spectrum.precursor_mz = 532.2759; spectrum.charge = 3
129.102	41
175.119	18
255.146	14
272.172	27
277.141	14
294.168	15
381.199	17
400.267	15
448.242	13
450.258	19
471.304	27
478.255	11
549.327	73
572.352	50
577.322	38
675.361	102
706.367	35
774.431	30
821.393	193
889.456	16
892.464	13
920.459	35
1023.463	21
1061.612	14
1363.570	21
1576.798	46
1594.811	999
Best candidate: HRSPVEDVCTAKPR
Match confidence: 99%
Runners-up: none found
Mods: none | Monoisotopic mass: 1593.8046 Da | Cleavage: one end was not made by the enzyme | Order not fixed by the main ion series: H1-R2
Explained peaks: y1 at 175.12, y2 at 272.17, y3 at 400.27, y4 at 471.30, y5 at 572.35, y6 at 675.36, y7 at 774.43, y8 at 889.46, b2 at 294.17, b3 at 381.20, b4 at 478.26, b5 at 577.32, b6 at 706.37, b7 at 821.39, b8 at 920.46, b9 at 1023.46, y2-NH3 at 255.15, b2-NH3 at 277.14, a4 at 450.26, a5 at 549.33, a8 at 892.46, p at 1594.81

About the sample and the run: A shotgun proteomics data analysis pipeline and database were developed to identify human-infectious virus species from proteomic data. For evaluation, supernatants of Vero cell cultures infected with three Togaviridae (Rio Negro, Sindbis and Pixuna virus) and a negative sample were analysed. The sample: strain: Vero; material: cell culture supernatant; extract: SP3 bead-based trypsin digest. The digestion used trypsin. For these measurements the instrument was Q Exactive.